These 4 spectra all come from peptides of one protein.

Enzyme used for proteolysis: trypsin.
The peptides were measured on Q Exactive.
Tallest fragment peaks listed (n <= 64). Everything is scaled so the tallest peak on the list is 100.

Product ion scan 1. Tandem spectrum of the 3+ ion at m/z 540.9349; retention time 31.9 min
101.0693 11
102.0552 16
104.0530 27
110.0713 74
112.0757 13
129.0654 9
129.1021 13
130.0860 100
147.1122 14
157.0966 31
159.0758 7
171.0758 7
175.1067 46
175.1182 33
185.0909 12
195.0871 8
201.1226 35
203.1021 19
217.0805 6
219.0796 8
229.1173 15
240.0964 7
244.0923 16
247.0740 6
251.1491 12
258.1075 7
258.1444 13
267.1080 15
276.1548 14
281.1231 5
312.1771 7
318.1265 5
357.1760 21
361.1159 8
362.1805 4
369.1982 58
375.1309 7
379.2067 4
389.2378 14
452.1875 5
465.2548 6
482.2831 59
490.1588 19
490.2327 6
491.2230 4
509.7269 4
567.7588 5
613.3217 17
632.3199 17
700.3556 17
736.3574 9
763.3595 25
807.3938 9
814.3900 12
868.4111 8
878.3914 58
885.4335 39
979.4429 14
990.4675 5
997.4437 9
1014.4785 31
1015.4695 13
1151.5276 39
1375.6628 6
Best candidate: VEQLHEANSMLGHR (0.99)
Peak labels: 110.0713 imm(H), 482.2831 y4, 369.1982 y3, 885.4335 y8, 1151.5276 y10, 201.1226 a2, 175.1182 y1, 1014.4785 y9, 104.0530 imm(M), 357.1760 b3, 613.3217 y5, 700.3556 y6, 102.0552 imm(E), 267.1080 internal HE, 229.1173 b2, 814.3900 y7, 251.1491 internal LH, 101.0693 imm(Q), 736.3574 b6, 997.4437 y9-NH3, 807.3938 b7, 195.0871 internal GH, 219.0796 internal SM, 868.4111 y8-NH3, 240.0964 internal EQ-H2O, 258.1075 internal EQ, 312.1771 y2, 465.2548 y4-NH3, 1375.6628 y12-NH3, 567.7588 y10-NH3²⁺, 452.1875 internal HEAN, 990.4675 b9-H2O, 379.2067 internal QLH
Probable co-eluting peptide: TTDMNELEK (2+, m/z 540.75): 147.1122 y1, 203.1021 b2, 276.1548 y2, 318.1265 b3, 389.2378 y3, 632.3199 y5, 763.3595 y6, 878.3914 y7, 979.4429 y8

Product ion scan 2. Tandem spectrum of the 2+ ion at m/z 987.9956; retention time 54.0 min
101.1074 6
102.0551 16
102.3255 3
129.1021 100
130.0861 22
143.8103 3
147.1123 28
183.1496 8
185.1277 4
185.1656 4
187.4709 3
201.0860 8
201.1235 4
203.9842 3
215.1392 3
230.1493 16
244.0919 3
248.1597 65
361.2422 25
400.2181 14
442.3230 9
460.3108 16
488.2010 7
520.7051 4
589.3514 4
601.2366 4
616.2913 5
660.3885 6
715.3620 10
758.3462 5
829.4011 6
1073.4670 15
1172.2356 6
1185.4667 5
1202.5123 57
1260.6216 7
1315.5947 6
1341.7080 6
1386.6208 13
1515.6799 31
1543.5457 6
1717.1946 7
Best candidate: KVGDTDVNEDELAEVITK (0.99)
Peak labels: 129.1021 y1-H2O, 248.1597 y2, 1202.5123 b11, 1515.6799 b14, 147.1123 y1, 361.2422 y3, 130.0861 y1-NH3, 102.0551 imm(E), 230.1493 y2-H2O, 460.3108 y4, 1073.4670 b10, 400.2181 b4, 1386.6208 b13, 715.3620 b7, 201.0860 internal AE, 1260.6216 y11, 101.1074 a1, 1315.5947 b12, 829.4011 b8, 660.3885 y6, 758.3462 b14²⁺, 616.2913 b6, 589.3514 y5, 185.1277 internal LA, 215.1392 internal IT, 244.0919 internal NE

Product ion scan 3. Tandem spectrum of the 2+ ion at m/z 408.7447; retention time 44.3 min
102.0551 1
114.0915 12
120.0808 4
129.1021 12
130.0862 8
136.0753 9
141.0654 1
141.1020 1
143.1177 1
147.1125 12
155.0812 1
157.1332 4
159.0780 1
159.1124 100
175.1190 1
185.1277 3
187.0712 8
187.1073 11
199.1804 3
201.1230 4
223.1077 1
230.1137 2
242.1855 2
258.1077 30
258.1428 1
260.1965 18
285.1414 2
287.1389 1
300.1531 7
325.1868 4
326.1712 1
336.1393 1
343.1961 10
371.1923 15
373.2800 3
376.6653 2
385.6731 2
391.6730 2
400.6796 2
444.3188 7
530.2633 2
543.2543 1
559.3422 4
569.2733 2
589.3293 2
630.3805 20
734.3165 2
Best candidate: SVADAILK (0.99)
Peak labels: 159.1124 a2, 258.1077 internal ADA, 630.3805 y6, 260.1965 y2, 371.1923 internal ADAI, 129.1021 y1-H2O, 147.1125 y1, 187.1073 b2, 187.0712 internal AD, 130.0862 y1-NH3, 300.1531 internal DAI, 444.3188 y4, 157.1332 internal AI-CO, 559.3422 y5, 185.1277 internal AI, 373.2800 y3, 242.1855 y2-H2O, 258.1428 b3, 159.0780 internal AD-CO

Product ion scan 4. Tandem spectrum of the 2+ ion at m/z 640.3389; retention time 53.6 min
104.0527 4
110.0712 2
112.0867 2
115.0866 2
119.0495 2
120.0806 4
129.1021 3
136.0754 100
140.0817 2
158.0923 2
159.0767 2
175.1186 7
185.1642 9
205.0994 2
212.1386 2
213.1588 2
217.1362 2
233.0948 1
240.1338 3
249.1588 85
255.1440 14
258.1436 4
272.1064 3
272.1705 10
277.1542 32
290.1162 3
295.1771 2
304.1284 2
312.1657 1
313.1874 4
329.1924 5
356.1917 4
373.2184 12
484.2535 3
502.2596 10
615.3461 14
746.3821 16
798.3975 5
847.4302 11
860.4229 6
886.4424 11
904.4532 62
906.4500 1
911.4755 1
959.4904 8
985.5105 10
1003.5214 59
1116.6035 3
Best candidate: YLVGTMIETPR (0.99)
Peak labels: 136.0754 imm(Y), 249.1588 a2, 904.4532 y8, 1003.5214 y9, 277.1542 b2, 746.3821 y6, 255.1440 y2-NH3, 615.3461 y5, 373.2184 y3, 847.4302 y7, 886.4424 y8-H2O, 272.1705 y2, 502.2596 y4, 985.5105 y9-H2O, 185.1642 internal LV-CO, 175.1186 y1, 104.0527 imm(M), 258.1436 internal VGT, 356.1917 y3-NH3, 1116.6035 y10, 290.1162 internal GTM, 272.1064 internal GTM-H2O, 484.2535 y4-H2O, 240.1338 internal VGT-H2O, 112.0867 imm(R-NH3), 213.1588 internal LV, 205.0994 internal TM-CO, 159.0767 internal GT, 158.0923 y1-NH3, 233.0948 internal TM

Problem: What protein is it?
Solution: Pyruvate, phosphate dikinase (HMPREF9195_01459, A0AA87NQM2, Treponema medium).

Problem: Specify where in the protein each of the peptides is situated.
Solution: KVGDTDVNEDELAEVITK (181-198), VEQLHEANSMLGHR (669-682), SVADAILK (739-746), YLVGTMIETPR (754-764).

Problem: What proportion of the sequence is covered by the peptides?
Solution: Sequence coverage: 51/920 residues, 6%.